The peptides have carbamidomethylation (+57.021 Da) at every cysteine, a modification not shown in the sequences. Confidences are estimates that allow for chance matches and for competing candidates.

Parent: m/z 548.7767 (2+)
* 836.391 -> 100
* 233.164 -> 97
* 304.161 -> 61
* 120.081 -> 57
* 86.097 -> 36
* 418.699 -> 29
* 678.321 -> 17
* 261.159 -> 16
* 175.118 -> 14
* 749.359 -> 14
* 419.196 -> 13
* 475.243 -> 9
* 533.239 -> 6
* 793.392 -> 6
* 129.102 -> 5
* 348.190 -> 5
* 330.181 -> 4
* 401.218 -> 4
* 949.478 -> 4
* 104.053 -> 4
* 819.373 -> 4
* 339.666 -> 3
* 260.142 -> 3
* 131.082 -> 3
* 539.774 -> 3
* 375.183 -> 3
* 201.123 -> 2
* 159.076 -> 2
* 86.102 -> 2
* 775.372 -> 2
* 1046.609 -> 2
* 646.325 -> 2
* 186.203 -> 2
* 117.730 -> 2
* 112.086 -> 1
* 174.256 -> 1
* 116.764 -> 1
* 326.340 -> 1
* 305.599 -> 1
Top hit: FISAMKDER (99%)
Modified residues: none | Chemical formula: C47H77N13O15S | Calculated mass: 1095.5383 Da | Mass error: +0.5 ppm | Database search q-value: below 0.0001 | Protein match: 6-phosphogluconate dehydrogenase, decarboxylating (BATR1942_10240, A0ABN3ZBJ5)
Ion assignments: 175.118 = y1 +R; 304.161 = y2 +E; 678.321 = y5 +MKD; 339.666 = y5^2; 749.359 = y6 +A; 375.183 = y6^2; 836.391 = y7 +S; 418.699 = y7^2; 949.478 = y8 +I; 475.243 = y8^2; 261.159 = b2 +FI; 348.190 = b3 +S; 793.392 = b7; 330.181 = b3-H2O; 401.218 = b4-H2O; 775.372 = b7-H2O; 233.164 = a2; 539.774 = prec-H2O^2; 131.082 = int SA-CO; 159.076 = int SA; 201.123 = int IS; 260.142 = int MK; 86.097 = immonium L/I; 104.053 = immonium M; 112.086 = immonium R-NH3; 120.081 = immonium F

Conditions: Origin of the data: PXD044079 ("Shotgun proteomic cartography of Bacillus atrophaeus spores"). The biological material was derived from Bacillus atrophaeus ATCC 9372. Recorded for this sample: strain: ATCC 9372; material: spores; extract: SDS-PAGE single band, trypsin digest. Proteolytic enzyme: trypsin. MS/MS acquired on Q Exactive HF.